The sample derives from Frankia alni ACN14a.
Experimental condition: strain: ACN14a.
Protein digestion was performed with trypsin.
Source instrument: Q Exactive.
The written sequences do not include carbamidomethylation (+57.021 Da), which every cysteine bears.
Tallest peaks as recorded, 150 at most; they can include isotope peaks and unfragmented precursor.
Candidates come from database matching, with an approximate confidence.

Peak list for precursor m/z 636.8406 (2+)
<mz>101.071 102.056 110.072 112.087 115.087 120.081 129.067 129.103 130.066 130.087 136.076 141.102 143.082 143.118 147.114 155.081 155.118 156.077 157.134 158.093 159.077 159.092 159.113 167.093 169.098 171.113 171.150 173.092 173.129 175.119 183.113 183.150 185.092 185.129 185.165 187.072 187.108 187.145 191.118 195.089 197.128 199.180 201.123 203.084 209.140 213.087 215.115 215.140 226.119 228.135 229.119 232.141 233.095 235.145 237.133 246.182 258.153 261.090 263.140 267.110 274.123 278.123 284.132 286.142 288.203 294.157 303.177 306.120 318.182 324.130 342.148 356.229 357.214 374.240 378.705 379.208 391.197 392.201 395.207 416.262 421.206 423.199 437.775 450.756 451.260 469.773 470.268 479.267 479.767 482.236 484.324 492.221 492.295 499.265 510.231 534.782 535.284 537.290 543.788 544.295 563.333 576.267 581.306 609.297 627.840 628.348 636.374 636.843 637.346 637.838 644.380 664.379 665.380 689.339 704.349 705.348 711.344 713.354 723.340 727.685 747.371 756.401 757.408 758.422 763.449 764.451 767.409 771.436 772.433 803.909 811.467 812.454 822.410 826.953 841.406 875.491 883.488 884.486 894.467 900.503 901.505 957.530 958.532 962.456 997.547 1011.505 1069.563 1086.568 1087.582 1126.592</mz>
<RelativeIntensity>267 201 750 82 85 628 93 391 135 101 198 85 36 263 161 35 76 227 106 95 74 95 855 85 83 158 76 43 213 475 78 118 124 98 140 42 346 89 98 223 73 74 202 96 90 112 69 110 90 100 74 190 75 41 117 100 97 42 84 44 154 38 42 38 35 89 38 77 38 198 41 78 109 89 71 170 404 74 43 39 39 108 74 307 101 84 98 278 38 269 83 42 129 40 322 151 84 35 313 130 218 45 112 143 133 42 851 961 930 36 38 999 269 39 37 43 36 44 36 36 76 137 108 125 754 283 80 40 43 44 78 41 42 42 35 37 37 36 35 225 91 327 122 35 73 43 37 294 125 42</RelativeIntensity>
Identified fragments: 175.12: y(1) +R, 232.14: y(2) +G, 379.21: y(3) +F, 492.30: y(4) +L, 563.33: y(5) +A, 664.38: y(6) +T, 763.45: y(7) +V, 900.50: y(8) +H, 450.76: y(8)²⁺, 957.53: y(9) +G, 479.27: y(9)²⁺, 1086.57: y(10) +E, 543.79: y(10)²⁺, 187.11: b(2) +SV, 510.23: b(5) +EGH, 609.30: b(6) +V, 391.20: b(8)²⁺ +TA, 894.47: b(9) +L, 158.09: y(1)-NH3, 215.12: y(2)-NH3, 883.49: y(8)-NH3, 534.78: y(10)-H2O²⁺, 169.10: b(2)-H2O, 492.22: b(5)-H2O, 159.11: a(2), 482.24: a(5), 581.31: a(6), 627.84: precursor-H2O²⁺, 636.84: precursor²⁺, 155.08: int. TA-H2O, 157.13: int. AL-CO, 159.08: int. EG-CO, 167.09: int. GH-CO, 173.09: int. TA, 173.13: int. VT-CO, 183.11: int. VT-H2O, 185.13: int. AL, 187.07: int. EG, 195.09: int. GH, 201.12: int. VT, 209.14: int. HV-CO, 229.12: int. VE, 237.13: int. HV, 286.14: int. VEG, 294.16: int. GHV, 306.12: int. EGH-H2O, 318.18: int. LFG, 324.13: int. EGH, 395.21: int. GHVT, 423.20: int. VEGH, 102.06: immonium E, 110.07: immonium H, 112.09: immonium R-NH3, 120.08: immonium F, 451.26: y(8)²⁺ iso1, 479.77: y(9)²⁺ iso1, 535.28: y(10)-H2O²⁺ iso1, 628.35: precursor-H2O²⁺ iso1, 637.35: precursor²⁺ iso1, 665.38: y(6) iso1, 764.45: y(7) iso1, 884.49: y(8)-NH3 iso1, 901.51: y(8) iso1, 958.53: y(9) iso1
Interpretation: SVEGHVTALFGR
How sure: confident
Modified residues: none | Elemental formula: C56H89N17O17 | Intensity explained: 64% | Bond coverage: 10 of 11 | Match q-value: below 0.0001 | Protein: Suppressor of fused-like domain-containing protein (FRAAL6075, Q0RCX5) | Position in protein: 9-20 | Protein's organism: Frankia alni | Precursor neutral mass: 1271.667 Da | Residues whose order the peaks leave open: S1-V2